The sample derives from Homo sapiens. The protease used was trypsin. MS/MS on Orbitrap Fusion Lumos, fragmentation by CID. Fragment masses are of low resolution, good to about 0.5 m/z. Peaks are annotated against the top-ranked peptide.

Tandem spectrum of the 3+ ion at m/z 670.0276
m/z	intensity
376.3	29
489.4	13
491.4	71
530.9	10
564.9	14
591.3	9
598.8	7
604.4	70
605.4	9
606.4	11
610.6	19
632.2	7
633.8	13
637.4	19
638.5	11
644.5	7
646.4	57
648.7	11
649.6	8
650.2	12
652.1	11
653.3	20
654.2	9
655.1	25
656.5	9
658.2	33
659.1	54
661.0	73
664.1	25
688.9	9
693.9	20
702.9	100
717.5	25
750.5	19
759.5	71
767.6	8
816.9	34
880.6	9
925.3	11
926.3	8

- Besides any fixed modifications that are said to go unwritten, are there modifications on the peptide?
  Yes, modified as follows: a TMT 6/10/11-plex tag on K2 and a TMT 6/10/11-plex tag on K12.

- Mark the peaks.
  376.3 [y1], 604.4 [y3], 717.5 [y4], 880.6 [y5], 564.9 [b7²⁺], 646.4 [b8²⁺], 702.9 [b9²⁺], 759.5 [b10²⁺], 816.9 [b11²⁺], 637.4 [b8-H2O²⁺], 693.9 [b9-H2O²⁺], 750.5 [b10-H2O²⁺], 491.4 [y2 or b6²⁺], 664.1 [p-H2O³⁺], 605.4 [y3+i]

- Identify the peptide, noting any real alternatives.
    EK[TMT6plex]YDTDFYILDK[TMT6plex]	near certain

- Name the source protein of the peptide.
  Aspartate--tRNA ligase, cytoplasmic (DARS1, P14868), residues 382 to 393.

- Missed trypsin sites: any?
  1 left uncut: after K2.